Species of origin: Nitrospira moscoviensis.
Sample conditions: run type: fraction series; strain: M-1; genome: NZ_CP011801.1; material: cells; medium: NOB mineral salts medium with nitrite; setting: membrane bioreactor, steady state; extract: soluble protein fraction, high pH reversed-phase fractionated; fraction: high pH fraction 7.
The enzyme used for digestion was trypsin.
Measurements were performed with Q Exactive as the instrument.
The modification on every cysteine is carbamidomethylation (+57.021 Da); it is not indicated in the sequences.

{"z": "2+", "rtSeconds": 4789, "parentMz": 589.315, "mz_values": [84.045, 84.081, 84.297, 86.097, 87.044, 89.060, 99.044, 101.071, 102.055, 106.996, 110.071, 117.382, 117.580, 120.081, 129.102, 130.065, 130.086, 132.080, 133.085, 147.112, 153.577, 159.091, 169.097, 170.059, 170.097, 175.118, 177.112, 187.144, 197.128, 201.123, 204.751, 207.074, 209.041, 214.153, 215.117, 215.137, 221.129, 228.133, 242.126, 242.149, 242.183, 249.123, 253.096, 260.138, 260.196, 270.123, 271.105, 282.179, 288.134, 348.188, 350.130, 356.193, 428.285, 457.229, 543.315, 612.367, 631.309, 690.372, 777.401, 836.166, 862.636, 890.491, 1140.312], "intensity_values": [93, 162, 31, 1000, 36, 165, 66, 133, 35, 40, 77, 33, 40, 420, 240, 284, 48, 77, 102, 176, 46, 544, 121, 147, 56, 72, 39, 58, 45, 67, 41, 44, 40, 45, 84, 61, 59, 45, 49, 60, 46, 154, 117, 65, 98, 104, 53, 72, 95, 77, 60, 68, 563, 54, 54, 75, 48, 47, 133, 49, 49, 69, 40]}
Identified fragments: 86.097: imm(L/I), 428.285: y4, 159.091: imm(W), 120.081: imm(F), 129.102: y1-H2O, 147.112: y1, 84.081: imm(K-NH3), 777.401: y7, 169.097: int(PA), 270.123: b2-H2O, 260.196: y2, 288.134: b2, 348.188: int(LSF), 282.179: int(PAL), 890.491: y8, 201.123: int(LS), 260.138: a2, 215.137: int(TL), 187.144: int(TL-CO), 543.315: y5, 130.086: y1-NH3, 690.372: y6, 242.183: y2-H2O, 197.128: int(TL-H2O)
Peptide candidates:
1. WTLSFDPALK - high
PTMs: none
Formula: C57H84N12O15
Calculated mass: 1176.6179 Da
Share of listed intensity explained: 61%
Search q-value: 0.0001